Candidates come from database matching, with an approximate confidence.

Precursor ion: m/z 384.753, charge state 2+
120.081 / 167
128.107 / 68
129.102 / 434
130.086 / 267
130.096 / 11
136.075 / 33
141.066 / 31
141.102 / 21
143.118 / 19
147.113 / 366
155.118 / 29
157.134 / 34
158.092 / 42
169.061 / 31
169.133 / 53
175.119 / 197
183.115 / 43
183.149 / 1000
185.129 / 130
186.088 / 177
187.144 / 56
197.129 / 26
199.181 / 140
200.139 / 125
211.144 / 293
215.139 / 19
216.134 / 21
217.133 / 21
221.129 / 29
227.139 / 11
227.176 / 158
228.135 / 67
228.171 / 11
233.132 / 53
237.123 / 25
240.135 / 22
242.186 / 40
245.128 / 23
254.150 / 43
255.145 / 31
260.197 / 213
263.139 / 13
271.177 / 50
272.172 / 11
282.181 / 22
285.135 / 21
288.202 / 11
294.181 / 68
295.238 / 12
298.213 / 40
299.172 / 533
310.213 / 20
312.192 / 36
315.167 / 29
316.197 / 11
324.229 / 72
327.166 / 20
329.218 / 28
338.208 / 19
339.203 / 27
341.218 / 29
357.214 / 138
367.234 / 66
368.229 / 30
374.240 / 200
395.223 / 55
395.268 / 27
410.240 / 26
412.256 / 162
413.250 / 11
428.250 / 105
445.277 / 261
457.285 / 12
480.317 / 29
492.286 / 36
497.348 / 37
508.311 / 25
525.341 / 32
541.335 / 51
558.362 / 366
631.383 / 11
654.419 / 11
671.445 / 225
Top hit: PLLANLK (very strong)
PTMs: none; Molecular formula: C36H65N9O9; Calculated monoisotopic mass: 767.4905 Da; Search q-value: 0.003; Precursor neutral mass: 767.491 Da; Order not shown by the fragments: none
Marked peaks: {"129.102": "y1-H2O", "130.086": "y1-NH3", "147.113": "y1", "157.134": "int(LA-CO)", "158.092": "int(AN-CO)", "183.149": "a2", "185.129": "int(LA)", "186.088": "int(AN)", "199.181": "int(LL-CO)", "200.139": "int(NL-CO)", "211.144": "b2", "227.176": "int(LL)", "228.135": "int(NL)", "242.186": "y2-H2O", "260.197": "y2", "298.213": "int(LLA)", "299.172": "int(LAN)", "324.229": "b3", "357.214": "y3-NH3", "374.240": "y3", "395.268": "b4", "412.256": "int(LLAN)", "428.250": "y4-NH3", "445.277": "y4", "492.286": "b5-NH3", "541.335": "y5-NH3", "558.362": "y5", "654.419": "y6-NH3", "671.445": "y6"}

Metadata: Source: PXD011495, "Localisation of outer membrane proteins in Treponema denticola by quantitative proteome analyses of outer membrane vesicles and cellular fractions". Material from Treponema denticola ATCC 35405 was analysed. Recorded for this sample: strain: ATCC 35405. Digestion protease: trypsin. These are HCD spectra acquired on Q Exactive.